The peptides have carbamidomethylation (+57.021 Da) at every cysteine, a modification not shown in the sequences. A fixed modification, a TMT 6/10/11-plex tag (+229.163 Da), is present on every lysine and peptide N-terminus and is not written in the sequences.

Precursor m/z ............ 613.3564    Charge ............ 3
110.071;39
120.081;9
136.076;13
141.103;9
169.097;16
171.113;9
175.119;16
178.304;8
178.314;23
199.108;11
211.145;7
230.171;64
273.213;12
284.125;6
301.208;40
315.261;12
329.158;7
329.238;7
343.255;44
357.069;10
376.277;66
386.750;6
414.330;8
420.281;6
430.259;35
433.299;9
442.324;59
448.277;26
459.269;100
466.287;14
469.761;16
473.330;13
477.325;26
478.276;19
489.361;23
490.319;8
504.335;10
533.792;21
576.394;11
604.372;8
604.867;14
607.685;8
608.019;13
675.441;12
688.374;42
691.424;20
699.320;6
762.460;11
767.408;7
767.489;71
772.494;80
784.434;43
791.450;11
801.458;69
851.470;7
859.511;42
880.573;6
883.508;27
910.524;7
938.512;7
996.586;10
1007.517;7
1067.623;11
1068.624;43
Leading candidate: VTEELHQPWLK
P(correct): 99%
Could also be: nothing close
Modified residues: only the fixed ones
Molecular formula: C80[13C]8H138N18[15N]2O22
Calculated mass: 1837.0504 Da
Error: -1.6 ppm
Share of listed intensity explained: 34%
Cleavages seen: 8 of 10
Measured neutral mass: 1837.047 Da
Interpreted peaks: imm. H 110.071 | intact tag 230.171 | b1 329.238 | y1 376.277 | y4^2 386.750 | b6^2 469.761 | y2 489.361 | b7^2 533.792 | precursor-NH3^3 607.685 | precursor-NH3^3 isotope 608.019 | y3 675.441 | b4 688.374 | y4 772.494 | b5 801.458 | a6 910.524 | b6 938.512

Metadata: Origin (species): Arabidopsis thaliana. The sample: strain: Col-4; material: seedlings; genotype: wild type; medium: half-strength Murashige and Skoog, 1% sucrose, agar; fraction: 5. The protease here was trypsin. The instrument in this experiment was Orbitrap Fusion Lumos; ions were fragmented by HCD.